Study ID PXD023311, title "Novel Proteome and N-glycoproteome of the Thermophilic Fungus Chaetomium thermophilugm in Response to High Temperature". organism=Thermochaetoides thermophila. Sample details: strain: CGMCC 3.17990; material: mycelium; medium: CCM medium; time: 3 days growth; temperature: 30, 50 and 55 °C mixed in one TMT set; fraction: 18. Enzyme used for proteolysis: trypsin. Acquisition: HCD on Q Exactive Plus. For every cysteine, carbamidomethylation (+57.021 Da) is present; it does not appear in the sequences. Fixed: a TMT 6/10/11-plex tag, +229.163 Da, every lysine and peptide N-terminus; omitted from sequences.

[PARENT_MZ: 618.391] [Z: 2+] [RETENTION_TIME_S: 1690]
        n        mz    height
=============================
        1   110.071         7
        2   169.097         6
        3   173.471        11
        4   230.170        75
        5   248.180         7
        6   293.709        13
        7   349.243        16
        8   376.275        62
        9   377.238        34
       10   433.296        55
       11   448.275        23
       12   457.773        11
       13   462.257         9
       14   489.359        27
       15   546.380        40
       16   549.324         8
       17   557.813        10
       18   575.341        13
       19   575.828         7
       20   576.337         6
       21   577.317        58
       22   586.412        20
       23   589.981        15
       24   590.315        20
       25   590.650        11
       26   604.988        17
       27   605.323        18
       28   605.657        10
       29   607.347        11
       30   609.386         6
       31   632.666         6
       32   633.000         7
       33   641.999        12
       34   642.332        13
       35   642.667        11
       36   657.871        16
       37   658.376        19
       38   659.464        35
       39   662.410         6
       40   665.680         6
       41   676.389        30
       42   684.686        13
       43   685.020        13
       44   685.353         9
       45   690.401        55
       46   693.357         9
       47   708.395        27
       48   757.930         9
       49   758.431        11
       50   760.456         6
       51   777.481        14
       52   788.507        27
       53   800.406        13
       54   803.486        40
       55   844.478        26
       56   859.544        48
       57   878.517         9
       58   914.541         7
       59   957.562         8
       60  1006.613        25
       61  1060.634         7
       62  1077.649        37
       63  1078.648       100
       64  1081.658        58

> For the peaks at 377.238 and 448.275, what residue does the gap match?
Between the peaks lies a gap of 71.037, matching alanine (A), for which the residue mass is 71.037.

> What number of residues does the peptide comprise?
7 amino acid residues.

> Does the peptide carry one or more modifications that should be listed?
No.

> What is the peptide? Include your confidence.
FAELIGK
How sure: firm

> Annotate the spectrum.
| m/z | ion |
|---|---|
| 376.28 | y1 |
| 433.30 | y2 |
| 546.38 | y3 |
| 659.46 | y4 |
| 788.51 | y5 |
| 859.54 | y6 |
| 377.24 | b1 |
| 448.28 | b2 |
| 577.32 | b3 |
| 690.40 | b4 |
| 803.49 | b5 |
| 349.24 | a1 |
| 549.32 | a3 |
| 662.41 | a4 |
| 609.39 | precursor-H2O²⁺ |
| 230.17 | cleaved tag |

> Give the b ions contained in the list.
b1, b2, b3, b4 and b5.

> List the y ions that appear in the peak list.
y1, y2, y3, y4, y5 and y6.

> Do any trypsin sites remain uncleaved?
No, none.